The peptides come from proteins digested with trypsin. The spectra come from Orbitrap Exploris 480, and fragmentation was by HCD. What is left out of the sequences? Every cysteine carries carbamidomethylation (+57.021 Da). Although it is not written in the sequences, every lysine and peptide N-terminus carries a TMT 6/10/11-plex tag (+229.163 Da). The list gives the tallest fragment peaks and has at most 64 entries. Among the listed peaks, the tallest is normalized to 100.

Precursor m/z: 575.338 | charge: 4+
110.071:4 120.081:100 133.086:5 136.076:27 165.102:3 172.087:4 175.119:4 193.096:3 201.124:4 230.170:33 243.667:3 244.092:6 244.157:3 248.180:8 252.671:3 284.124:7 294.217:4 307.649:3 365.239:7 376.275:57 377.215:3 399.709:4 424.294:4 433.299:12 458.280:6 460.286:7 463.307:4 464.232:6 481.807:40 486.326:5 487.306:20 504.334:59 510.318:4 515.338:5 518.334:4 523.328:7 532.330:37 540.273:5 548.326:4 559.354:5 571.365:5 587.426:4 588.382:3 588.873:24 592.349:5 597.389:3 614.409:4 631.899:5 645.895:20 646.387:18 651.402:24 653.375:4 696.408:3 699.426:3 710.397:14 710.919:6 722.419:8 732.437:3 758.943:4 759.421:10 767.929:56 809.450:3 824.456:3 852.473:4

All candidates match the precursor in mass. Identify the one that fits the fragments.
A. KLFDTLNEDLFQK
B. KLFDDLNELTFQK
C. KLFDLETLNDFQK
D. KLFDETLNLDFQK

It is A, KLFDTLNEDLFQK. b and y ions matched in the spectrum: 12 for A, 9 for B, 9 for C and 9 for D.

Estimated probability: 99%
Ion assignments: Imm-F at 120.081; intact tag at 230.170; int NE at 244.092; y2-NH3²⁺ at 244.157; y2²⁺ at 252.671; b1²⁺ at 294.217; y1 at 376.275; b3²⁺ at 424.294; b4²⁺ at 481.807; y2-H2O at 486.326; y2-NH3 at 487.306; y2 at 504.334; b5-H2O²⁺ at 523.328; b5²⁺ at 532.330; b1 at 587.426; b6²⁺ at 588.873; b7²⁺ at 645.895; y3 at 651.402; b9-NH3²⁺ at 759.421; b9²⁺ at 767.929